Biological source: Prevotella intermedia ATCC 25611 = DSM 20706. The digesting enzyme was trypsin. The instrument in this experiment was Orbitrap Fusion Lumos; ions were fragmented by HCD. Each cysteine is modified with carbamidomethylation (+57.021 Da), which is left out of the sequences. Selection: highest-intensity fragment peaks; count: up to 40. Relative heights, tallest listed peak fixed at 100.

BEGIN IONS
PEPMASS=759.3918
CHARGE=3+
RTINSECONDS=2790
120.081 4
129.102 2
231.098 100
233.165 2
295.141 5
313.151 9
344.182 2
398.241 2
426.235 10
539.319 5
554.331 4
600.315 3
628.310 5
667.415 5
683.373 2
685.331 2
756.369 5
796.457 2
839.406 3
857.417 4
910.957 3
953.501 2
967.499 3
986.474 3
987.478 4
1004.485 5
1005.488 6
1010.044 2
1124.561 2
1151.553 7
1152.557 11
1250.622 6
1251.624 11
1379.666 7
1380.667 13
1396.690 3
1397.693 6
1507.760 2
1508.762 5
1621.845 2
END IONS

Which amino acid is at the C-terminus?
It is aspartate (D).

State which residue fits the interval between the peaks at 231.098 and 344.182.
It works out to 113.084, which fits leucine or isoleucine (L/I) (residue mass 113.084).

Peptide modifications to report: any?
No modification to report.

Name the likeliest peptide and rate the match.
- FLTEHGATFFVEKPSQLLPD	99%

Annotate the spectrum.
120.081 imm(F); 231.098 y2; 233.165 a2; 295.141 internal-PSQ-H2O; 313.151 internal-PSQ; 344.182 y3; 426.235 internal-PSQL; 539.319 internal-PSQLL; 600.315 a5; 628.310 b5; 685.331 b6; 756.369 b7; 839.406 b8-H2O; 857.417 b8; 986.474 b9-H2O; 987.478 b9-H2O M+1; 1004.485 b9; 1005.488 b9 M+1; 1151.553 b10; 1250.622 b11; 1379.666 b12; 1507.760 b13

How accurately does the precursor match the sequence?
A theoretical m/z of 759.3914 puts the error at +0.5 ppm.

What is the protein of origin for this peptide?
phosphoglycolate phosphatase (CTM59_00980, A0A2M8TLD9), residues 195 to 214 (not unique: other genes encoding it, 10).

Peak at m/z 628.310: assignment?
At m/z 628.310: b5, corresponding to the first 5 residues (FLTEH), charge 1+.

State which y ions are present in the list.
y2 and y3.